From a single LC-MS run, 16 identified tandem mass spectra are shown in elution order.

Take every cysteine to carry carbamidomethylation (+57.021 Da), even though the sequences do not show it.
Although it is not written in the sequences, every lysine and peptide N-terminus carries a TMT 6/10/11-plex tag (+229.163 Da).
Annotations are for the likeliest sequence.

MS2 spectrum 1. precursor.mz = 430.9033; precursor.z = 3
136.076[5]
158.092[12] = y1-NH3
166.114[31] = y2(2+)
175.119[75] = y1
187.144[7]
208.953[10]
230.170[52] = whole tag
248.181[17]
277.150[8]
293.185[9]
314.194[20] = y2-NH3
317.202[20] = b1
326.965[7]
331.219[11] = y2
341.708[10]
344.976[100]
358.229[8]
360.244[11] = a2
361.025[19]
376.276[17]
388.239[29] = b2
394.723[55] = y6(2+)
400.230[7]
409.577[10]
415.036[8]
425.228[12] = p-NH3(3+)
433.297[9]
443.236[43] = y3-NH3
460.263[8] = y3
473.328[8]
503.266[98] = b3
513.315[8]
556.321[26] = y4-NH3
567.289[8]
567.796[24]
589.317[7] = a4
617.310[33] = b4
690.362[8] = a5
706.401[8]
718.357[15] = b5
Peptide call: SADNTLERR (confidence 0.99)

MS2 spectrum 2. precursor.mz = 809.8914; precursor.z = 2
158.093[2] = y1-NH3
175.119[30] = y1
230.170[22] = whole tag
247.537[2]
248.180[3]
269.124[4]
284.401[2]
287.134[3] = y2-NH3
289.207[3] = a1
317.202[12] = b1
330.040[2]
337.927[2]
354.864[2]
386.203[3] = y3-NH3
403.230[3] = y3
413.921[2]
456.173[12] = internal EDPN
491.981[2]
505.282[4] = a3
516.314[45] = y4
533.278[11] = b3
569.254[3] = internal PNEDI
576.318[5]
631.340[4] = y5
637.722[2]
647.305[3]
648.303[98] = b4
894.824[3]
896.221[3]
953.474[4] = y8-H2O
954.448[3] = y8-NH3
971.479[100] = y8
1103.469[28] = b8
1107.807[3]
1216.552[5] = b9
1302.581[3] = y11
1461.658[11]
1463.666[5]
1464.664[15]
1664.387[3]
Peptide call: SSEDPNEDIVER (confidence 0.99)

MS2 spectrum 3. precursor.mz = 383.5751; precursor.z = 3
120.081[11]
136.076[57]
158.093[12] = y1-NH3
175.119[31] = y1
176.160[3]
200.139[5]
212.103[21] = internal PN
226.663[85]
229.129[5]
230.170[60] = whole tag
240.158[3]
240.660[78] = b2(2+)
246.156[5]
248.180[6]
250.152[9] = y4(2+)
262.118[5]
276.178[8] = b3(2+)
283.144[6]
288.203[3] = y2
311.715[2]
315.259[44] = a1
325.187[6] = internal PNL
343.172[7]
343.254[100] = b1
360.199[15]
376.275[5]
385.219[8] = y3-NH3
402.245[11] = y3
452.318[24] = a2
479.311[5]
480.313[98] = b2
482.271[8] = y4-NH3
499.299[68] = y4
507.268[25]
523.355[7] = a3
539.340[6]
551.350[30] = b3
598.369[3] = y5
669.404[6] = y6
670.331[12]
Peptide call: LHAVPNLR (confidence 0.99)

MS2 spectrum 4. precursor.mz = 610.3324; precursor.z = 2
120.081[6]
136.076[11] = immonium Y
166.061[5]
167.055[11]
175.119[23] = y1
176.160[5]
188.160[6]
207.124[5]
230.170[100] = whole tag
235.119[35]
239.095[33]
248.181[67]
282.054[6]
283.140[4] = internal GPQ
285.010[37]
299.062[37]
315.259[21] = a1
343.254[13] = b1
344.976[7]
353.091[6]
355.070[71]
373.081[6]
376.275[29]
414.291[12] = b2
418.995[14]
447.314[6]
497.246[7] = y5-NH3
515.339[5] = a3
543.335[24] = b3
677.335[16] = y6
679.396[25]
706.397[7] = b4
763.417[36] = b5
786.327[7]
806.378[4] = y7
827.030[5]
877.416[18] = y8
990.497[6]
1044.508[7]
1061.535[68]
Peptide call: LAEYGPQGR (confidence 0.99)

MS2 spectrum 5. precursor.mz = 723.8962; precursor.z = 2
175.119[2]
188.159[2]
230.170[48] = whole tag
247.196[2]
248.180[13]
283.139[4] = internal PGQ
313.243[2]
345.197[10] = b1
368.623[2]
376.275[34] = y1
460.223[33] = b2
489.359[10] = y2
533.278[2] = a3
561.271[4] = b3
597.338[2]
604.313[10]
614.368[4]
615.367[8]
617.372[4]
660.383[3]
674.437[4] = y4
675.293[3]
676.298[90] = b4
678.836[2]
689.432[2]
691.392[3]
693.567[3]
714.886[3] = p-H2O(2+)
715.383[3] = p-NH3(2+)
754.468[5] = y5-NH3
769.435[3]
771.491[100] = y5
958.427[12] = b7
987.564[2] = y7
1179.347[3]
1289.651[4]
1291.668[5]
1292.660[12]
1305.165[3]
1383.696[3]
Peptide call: DDTDPGQLK (confidence 0.99)

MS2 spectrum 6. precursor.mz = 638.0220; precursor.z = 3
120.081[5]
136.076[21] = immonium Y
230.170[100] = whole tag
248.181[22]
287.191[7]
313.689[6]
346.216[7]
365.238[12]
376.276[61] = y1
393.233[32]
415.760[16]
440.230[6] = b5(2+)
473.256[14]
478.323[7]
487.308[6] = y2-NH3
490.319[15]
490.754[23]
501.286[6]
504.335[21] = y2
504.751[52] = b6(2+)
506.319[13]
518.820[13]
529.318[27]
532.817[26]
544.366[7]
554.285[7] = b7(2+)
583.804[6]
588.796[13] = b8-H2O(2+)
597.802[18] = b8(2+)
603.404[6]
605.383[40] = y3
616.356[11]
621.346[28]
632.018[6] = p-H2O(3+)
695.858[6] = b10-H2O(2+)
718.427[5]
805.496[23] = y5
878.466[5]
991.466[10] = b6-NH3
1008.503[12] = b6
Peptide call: NRESYEVSLTQK (confidence 0.98)

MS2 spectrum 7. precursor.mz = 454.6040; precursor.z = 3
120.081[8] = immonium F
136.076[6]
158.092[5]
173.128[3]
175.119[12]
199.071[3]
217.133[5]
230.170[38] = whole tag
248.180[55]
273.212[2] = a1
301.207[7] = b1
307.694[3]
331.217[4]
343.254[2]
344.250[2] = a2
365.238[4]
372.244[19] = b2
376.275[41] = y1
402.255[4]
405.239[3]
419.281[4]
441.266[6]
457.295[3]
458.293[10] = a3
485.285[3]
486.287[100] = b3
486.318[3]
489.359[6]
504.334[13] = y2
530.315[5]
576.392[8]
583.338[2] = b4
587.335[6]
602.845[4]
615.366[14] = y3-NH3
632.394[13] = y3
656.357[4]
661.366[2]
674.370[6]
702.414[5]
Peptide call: AANPFQQK (confidence 0.99)

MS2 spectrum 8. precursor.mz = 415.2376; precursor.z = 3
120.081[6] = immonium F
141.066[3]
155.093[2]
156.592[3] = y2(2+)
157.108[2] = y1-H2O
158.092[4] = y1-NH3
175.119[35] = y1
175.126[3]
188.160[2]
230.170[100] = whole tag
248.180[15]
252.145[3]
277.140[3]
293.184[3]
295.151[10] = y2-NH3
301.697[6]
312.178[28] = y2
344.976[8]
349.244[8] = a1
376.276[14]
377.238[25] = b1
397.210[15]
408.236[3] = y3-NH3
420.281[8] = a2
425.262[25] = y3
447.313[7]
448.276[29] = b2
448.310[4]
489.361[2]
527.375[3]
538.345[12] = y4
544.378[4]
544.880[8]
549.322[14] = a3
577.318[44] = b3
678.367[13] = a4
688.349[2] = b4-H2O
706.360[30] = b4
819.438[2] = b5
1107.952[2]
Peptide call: FAEELIHR (confidence 0.99)

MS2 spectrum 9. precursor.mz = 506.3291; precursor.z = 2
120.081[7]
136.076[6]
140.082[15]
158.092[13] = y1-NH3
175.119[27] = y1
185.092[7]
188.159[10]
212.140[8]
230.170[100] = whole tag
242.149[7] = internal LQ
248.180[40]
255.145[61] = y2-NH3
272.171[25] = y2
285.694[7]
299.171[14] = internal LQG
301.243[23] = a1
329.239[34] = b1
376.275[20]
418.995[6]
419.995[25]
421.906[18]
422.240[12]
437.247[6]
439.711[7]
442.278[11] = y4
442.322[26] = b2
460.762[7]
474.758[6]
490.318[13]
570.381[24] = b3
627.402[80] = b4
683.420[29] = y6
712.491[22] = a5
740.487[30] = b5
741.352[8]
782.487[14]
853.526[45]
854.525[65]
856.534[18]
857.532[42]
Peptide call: VLQGLPR (confidence 0.99)

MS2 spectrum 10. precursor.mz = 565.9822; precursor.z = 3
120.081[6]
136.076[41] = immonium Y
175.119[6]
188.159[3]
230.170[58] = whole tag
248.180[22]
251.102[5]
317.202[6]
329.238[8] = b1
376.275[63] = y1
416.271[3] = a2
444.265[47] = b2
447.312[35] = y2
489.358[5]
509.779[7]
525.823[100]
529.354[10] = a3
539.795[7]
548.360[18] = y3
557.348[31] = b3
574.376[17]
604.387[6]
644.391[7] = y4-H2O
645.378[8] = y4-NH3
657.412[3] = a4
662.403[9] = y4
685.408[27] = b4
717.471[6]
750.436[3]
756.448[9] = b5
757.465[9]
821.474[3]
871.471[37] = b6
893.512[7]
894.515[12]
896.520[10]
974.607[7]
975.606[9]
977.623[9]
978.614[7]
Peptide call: VDLQADYNTAK (confidence 0.99)

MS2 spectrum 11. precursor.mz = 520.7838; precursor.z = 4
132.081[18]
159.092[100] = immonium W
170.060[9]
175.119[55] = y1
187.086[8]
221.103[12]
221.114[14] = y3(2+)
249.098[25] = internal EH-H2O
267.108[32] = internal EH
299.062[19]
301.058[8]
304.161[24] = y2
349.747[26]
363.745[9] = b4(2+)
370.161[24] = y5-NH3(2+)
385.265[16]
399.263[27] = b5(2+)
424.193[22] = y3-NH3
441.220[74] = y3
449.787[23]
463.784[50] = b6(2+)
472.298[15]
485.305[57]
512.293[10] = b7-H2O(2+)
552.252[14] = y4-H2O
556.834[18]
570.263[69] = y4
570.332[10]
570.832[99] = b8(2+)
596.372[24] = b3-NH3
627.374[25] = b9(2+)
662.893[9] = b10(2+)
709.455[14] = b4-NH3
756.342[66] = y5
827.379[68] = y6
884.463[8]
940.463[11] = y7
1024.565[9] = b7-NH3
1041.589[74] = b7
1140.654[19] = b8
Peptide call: RINLAEDVLAWEHER (confidence 0.99)

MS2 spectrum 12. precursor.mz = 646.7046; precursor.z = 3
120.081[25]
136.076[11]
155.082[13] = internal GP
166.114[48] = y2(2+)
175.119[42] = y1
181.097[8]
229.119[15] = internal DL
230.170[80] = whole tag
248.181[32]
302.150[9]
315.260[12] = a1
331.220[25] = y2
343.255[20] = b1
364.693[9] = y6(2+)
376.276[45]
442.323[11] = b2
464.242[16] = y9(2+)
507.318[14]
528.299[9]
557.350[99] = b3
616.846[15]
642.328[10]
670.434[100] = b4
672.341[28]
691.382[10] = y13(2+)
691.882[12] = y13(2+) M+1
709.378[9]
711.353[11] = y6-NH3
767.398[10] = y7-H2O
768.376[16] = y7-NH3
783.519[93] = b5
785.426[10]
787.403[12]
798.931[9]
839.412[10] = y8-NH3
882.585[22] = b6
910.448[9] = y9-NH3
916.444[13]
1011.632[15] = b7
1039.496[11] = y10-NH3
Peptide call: IVDLLVEAAGPGQDRR (confidence 0.99)

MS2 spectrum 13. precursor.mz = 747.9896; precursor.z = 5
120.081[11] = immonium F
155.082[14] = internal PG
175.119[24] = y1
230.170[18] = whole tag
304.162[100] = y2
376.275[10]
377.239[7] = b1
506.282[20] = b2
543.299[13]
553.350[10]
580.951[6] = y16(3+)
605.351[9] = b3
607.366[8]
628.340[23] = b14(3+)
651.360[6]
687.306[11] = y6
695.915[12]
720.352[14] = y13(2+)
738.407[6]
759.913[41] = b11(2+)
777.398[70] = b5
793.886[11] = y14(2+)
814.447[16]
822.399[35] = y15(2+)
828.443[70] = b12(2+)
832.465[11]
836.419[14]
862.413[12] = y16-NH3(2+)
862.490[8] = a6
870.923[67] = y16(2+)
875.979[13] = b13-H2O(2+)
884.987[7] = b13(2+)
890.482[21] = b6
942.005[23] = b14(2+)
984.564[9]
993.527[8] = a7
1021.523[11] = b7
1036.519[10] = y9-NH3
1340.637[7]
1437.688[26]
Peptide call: FEVGDIMLIRDHINLPGFSGQNPLRGPNDER (confidence 0.99)

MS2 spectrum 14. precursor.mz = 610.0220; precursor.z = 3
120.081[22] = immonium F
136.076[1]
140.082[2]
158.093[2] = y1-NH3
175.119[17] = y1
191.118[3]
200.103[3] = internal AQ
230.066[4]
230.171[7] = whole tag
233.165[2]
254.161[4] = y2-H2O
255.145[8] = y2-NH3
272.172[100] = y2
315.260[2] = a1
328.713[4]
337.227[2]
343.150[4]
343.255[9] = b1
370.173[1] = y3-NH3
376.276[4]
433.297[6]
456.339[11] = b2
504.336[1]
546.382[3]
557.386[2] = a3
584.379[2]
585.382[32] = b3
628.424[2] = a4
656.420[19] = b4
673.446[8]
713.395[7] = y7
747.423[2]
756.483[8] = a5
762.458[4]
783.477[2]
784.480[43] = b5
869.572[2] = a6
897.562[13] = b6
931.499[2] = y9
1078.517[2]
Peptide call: LLEAQLFAGGIVDPR (confidence 0.99)

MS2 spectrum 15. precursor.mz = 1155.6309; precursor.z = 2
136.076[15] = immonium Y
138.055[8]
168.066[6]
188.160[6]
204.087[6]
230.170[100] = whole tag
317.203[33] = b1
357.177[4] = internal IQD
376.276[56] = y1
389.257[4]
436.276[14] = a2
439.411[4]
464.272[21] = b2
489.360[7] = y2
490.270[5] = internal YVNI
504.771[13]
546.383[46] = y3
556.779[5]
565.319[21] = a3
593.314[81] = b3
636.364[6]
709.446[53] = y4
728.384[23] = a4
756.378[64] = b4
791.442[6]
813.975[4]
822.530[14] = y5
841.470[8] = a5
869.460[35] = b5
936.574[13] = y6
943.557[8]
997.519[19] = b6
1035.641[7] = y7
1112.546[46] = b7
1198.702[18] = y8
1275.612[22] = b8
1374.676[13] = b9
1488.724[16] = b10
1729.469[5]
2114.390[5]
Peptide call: SFEYIQDYVNIYGLK (confidence 0.90)

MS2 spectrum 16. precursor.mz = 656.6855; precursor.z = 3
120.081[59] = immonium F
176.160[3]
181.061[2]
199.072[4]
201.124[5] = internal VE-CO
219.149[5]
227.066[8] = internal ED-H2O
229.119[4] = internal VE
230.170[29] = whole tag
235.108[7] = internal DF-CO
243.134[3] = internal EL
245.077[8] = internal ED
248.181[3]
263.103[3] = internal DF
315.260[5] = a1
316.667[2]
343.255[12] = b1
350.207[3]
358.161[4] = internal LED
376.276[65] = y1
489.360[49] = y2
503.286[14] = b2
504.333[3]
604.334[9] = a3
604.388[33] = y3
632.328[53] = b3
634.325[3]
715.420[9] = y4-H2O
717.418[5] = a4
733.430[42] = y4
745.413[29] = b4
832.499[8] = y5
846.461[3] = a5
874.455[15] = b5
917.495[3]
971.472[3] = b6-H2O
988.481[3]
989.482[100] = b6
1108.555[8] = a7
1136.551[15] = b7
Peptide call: LCELEDFVEDLK (confidence 0.99)

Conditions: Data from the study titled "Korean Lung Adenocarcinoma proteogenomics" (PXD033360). The sample was sourced from Homo sapiens. Experimental condition: material: lung tissue; clinical group: never-smoker lung adenocarcinoma without EGFR or ALK alteration; extract: tryptic peptides, high-pH reversed-phase fraction, global proteome; fraction: 14. Proteolysis: trypsin. Note that the data were acquired on Q Exactive with HCD fragmentation.